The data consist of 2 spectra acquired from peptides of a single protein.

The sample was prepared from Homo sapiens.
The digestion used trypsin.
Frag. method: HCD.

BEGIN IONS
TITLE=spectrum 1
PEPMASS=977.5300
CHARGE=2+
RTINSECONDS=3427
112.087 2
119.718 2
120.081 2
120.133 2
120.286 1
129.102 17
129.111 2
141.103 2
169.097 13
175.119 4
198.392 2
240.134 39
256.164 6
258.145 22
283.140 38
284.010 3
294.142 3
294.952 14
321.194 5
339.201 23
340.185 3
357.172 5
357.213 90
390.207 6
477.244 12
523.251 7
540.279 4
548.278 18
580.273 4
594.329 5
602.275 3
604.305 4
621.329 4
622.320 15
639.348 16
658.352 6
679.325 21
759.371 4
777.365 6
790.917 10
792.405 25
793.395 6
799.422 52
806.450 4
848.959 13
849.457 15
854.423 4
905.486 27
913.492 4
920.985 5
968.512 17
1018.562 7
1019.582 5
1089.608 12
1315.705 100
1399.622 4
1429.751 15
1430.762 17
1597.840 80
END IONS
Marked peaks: y1 +R = 175.119, y3 +SQ = 390.207, y4 +S = 477.244, y5 +A = 548.278, y6 +M = 679.325, y7 +L = 792.405, y8 +L = 905.486, y9 +L = 1018.562, y10 +A = 1089.608, y12 +PE = 1315.705, y12++ = 658.352, y13 +N = 1429.751, y15 +PA = 1597.840, y15++ = 799.422, y16++ +V = 848.959, b2 +EK = 258.145, b3 +V = 357.213, b6 +PAN = 639.348, y15-NH3++ = 790.917, b2-H2O = 240.134, b3-H2O = 339.201, b3-NH3 = 340.185, b6-H2O = 621.329, b6-NH3 = 622.320, p-H2O++ = 968.512, internal PA-CO = 141.103, internal PA = 169.097, internal PAN = 283.140, internal PANPEA = 580.273, immonium R-NH3 = 112.087, y16++ iso1 = 849.457, y13 iso1 = 1430.762
Call: EKVPANPEALLLMASSQR (0.99)

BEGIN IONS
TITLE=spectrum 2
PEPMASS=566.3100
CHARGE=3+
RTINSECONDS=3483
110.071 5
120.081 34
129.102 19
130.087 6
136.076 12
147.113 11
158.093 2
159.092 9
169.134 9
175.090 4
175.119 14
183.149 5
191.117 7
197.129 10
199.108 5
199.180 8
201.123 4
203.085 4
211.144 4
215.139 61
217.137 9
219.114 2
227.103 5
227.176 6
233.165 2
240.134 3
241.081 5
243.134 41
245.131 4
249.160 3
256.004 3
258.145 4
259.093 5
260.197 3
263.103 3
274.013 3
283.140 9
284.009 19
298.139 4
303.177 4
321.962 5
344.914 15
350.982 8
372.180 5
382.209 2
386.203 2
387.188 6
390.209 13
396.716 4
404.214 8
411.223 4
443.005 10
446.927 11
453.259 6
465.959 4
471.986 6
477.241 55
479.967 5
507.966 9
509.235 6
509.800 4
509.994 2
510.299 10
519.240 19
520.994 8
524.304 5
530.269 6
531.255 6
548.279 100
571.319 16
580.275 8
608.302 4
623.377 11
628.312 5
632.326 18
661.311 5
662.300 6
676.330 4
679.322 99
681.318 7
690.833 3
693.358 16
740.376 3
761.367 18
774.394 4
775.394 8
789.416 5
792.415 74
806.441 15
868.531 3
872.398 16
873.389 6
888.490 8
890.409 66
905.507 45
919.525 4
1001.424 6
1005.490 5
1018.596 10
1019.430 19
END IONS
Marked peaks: y1 +R = 175.119, y2 +Q = 303.177, y3 +S = 390.209, y4 +S = 477.241, y5 +A = 548.279, y6 +M = 679.322, b2 +VP = 197.129, b4 +AN = 382.209, b6 +PE = 608.302, b8 +AL = 792.415, b9 +L = 905.507, b10 +L = 1018.596, y1-NH3 = 158.093, y5-H2O = 530.269, y5-NH3 = 531.255, y6-H2O = 661.311, y6-NH3 = 662.300, y7-H2O = 774.394, b8-NH3 = 775.394, b9-NH3 = 888.490, a2 = 169.134, internal PAN = 283.140, internal PEA = 298.139, internal PEAL = 411.223, internal PANPE = 509.235, internal PEALL = 524.304, internal PANPEA = 580.275
Call: VPANPEALLLMASSQR (0.99)
Likely interfering peptide: LEEELDQEK/2 at m/z 566.77, with y1 = 147.113, b2 = 243.134, b3 = 372.180, y3 = 404.214, y4 = 519.240, y5 = 632.326, y6 = 761.367, y7 = 890.409

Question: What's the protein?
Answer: Rho GTPase-activating protein 22 (ARHGAP22, Q7Z5H3).

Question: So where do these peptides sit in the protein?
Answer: EKVPANPEALLLMASSQR (114-131), VPANPEALLLMASSQR (116-131).

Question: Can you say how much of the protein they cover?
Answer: 3% of the protein: 18 of 698 residues.